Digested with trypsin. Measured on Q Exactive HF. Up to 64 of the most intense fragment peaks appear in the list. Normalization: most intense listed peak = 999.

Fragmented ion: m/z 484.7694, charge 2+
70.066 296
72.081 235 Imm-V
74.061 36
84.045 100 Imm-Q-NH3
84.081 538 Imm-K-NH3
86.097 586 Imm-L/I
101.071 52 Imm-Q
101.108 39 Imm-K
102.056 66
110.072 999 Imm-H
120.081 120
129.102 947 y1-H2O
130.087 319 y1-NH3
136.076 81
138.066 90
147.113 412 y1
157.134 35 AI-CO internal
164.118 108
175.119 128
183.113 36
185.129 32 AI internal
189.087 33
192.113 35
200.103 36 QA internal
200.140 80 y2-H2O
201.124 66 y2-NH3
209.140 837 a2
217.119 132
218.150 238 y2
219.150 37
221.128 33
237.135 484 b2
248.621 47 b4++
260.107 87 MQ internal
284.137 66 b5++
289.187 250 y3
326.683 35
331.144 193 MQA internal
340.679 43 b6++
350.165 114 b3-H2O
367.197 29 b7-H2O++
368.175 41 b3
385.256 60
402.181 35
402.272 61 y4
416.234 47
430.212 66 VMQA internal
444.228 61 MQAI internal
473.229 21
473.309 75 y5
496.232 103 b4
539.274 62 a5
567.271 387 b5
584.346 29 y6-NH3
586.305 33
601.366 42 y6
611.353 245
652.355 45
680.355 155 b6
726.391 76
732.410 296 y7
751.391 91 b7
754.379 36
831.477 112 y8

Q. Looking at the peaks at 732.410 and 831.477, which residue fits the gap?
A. Gap: 99.067 | Match: valine (V) | Residue mass: 99.068

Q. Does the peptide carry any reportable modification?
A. No modifications to list.

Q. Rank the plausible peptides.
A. HVMQAIAAK
Estimated confidence: secure, 99%

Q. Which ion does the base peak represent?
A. You are looking at Imm-H at m/z 110.072, which corresponds to the immonium ion of histidine.

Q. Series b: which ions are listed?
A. b2, b3, b4, b5, b6 and b7.

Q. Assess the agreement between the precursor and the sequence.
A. m/z calculated: 484.7709. Resulting error: -3.2 ppm.

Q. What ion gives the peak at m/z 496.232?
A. The peak at m/z 496.232 is the ion b4, which here means the first 4 residues (HVMQ), charge 1+.